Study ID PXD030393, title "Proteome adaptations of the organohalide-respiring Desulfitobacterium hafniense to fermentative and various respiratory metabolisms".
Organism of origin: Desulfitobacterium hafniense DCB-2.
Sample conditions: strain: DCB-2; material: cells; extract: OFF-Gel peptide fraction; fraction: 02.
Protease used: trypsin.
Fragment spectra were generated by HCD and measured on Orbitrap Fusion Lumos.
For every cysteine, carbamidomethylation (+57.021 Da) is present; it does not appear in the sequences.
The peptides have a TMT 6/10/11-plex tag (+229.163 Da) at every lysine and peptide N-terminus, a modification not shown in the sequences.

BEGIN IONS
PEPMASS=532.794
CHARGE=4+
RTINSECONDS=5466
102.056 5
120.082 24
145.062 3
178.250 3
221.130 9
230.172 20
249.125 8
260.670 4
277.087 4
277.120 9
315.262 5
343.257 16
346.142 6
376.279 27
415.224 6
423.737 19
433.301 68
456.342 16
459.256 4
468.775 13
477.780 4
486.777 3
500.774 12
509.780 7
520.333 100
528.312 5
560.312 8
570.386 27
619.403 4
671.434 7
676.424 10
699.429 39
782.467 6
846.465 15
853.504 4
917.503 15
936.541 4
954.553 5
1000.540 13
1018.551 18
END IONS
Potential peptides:
1. ILNEM[Oxidation]ATFESAGVSGK (confidence 0.99)
PTMs: oxidation on M5
Elemental formula: C87[13C]8H156N20[15N]2O30S
Calculated mass: 2127.1288 Da
Share of listed intensity explained: 84%
Bonds covered: 12 of 15
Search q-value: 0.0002
Source protein: Nicotinate-nucleotide--dimethylbenzimidazole phosphoribosyltransferase (cobT, B8G2F3)
Residues: 352-367
Measured neutral mass: 2127.147 Da
Residues the ladder does not order: F8-A11
Peak assignments:
m/z 520.333: y3
m/z 433.301: y2
m/z 699.429: b4
m/z 376.279: y1
m/z 570.386: b3
m/z 120.082: F immonium
m/z 230.172: whole tag
m/z 1018.551: b7
m/z 343.257: b1
m/z 456.342: b2
m/z 917.503: b6
m/z 846.465: b5
m/z 1000.540: b7-H2O
m/z 676.424: y5
m/z 221.130: internal TF-CO
m/z 277.120: internal FE
m/z 249.125: internal TF
m/z 671.434: a4
m/z 782.467: b5-CH4SO
m/z 315.262: a1
m/z 102.056: E immonium
m/z 954.553: b7-CH4SO
m/z 277.087: internal EM[Oxidation]
m/z 619.403: y4
m/z 853.504: b6-CH4SO
m/z 260.670: y3^2+
m/z 145.062: internal SG